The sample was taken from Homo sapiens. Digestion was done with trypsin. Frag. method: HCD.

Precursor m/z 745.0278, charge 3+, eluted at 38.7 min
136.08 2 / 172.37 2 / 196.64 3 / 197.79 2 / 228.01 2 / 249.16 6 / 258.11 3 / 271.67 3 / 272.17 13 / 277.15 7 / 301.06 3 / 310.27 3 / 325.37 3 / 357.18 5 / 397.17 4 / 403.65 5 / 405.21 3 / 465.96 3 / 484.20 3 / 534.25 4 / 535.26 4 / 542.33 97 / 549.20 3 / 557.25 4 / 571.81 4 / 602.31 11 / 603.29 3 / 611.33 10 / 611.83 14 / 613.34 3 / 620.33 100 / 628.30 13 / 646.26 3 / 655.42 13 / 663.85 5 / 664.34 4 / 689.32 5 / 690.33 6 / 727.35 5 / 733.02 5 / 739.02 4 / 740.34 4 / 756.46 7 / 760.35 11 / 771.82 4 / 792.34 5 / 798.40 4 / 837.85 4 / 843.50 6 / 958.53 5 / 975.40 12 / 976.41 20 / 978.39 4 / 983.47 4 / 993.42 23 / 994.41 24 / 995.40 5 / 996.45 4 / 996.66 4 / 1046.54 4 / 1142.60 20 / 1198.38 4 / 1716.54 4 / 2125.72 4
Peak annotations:
  542.33 y5
  271.67 y5^2+
  655.42 y6
  756.46 y7
  843.50 y8
  958.53 y9
  1142.60 y11
  571.81 y11^2+
  620.33 y12^2+
  663.85 y13^2+
  277.15 b2
  405.21 b3
  534.25 b4
  792.34 b6
  993.42 b8
  611.33 y12-18^2+
  646.26 b5-17
  975.40 b8-18
  249.16 a2
  739.02 precursor-17^3+
  258.11 QE internal
  397.17 PPSD internal
  484.20 PPSDS internal
  136.08 imm(Y)
  272.17 y5^2+ 13C
  535.26 b4 13C
  611.83 y12-18^2+ 13C
  976.41 b8-18 13C
Hits:
* YLQEEENSPPSDSTIPGIQK with an M+1 precursor (0.90)
Theoretical neutral mass: 2231.0594 Da | Intensity explained: 69% | Backbone bonds with an ion: 12 of 19 | Protein match: Threonylcarbamoyladenosine tRNA methylthiotransferase (CDKAL1, Q5VV42) | Position in protein: 46-65 | Taxon: Homo sapiens | Neutral mass: 2232.062 Da (M+1 peak)